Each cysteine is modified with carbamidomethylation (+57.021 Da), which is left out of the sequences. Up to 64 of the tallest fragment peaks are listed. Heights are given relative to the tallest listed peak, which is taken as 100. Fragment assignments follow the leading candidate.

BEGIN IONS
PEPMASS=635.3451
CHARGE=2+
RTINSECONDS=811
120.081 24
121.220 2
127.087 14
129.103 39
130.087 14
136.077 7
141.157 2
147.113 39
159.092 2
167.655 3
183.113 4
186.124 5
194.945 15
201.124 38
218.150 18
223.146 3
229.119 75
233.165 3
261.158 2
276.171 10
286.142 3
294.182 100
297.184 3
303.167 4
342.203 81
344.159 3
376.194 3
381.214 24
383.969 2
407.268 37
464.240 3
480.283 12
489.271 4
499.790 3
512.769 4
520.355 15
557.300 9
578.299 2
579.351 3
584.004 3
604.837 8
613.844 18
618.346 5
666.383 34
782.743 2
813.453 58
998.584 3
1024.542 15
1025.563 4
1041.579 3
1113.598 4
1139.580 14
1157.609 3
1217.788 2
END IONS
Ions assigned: 147.113 y1 +K, 218.150 y2 +A, 381.214 y3 +Y, 480.283 y4 +V, 579.351 y5 +V, 666.383 y6 +S, 813.453 y7 +F, 499.790 y9++ +GK, 1113.598 y10 +D, 557.300 y10++, 130.087 y1-NH3, 201.124 y2-NH3, 129.103 a1, 186.124 internal GK, 276.171 internal KF, 120.081 imm F, 136.077 imm Y
Peptide call: (carb)-LDGKFSVVYAK (0.99)
Chemical formula: C59H92N14O17
Precursor mass error: -0.7 ppm
Explained intensity: 42%
Bonds covered: 9 of 10
Species: Homo sapiens
Neutral mass: 1268.676 Da
Residues whose order the peaks leave open: G3-K4

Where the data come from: Source species: Homo sapiens. The peptides come from proteins digested with trypsin. Fragmentation method: HCD.